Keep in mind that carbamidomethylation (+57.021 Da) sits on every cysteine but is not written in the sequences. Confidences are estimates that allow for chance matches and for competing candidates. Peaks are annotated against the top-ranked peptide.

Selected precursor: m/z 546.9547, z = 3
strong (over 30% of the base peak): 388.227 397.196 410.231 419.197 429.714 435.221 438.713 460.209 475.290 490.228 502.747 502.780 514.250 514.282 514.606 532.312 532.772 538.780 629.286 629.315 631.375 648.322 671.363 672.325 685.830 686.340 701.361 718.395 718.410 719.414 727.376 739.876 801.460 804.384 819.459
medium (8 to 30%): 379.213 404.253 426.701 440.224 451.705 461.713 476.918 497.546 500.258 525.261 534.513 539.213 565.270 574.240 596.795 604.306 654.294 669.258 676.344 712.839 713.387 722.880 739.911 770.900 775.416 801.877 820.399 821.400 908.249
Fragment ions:
404.253	y4+
410.231	y8++
419.197	int(MTSV)
525.261	b5-NH3+
532.312	y5+
631.375	y6+
671.363	b6-H2O+
672.325	b6-NH3+
718.395	y13-H2O++
718.410	y7+
727.376	y13++
775.416	y14-H2O++
801.460	y8-H2O+
819.459	y8+
820.399	b7+
821.400	b7+ 13C
Plausible peptides:
1) ANLDKFMTSVQGSIK, probability 90%
PTMs: none; Chemical formula: C71H119N19O23S; Calculated monoisotopic mass: 1637.8447 Da; Precursor error: -1.5 ppm; Bonds covered: 6 of 14; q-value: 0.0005; Precursor neutral mass: 1637.842 Da

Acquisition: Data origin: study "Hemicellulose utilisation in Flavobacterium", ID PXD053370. Taxonomy: Flavobacterium sp. F52. Experimental condition: strain: DSM2064 (UW101); material: whole cells; medium: minimal A medium with glucose. Protease used: trypsin. What were the spectra measured on? Orbitrap Fusion.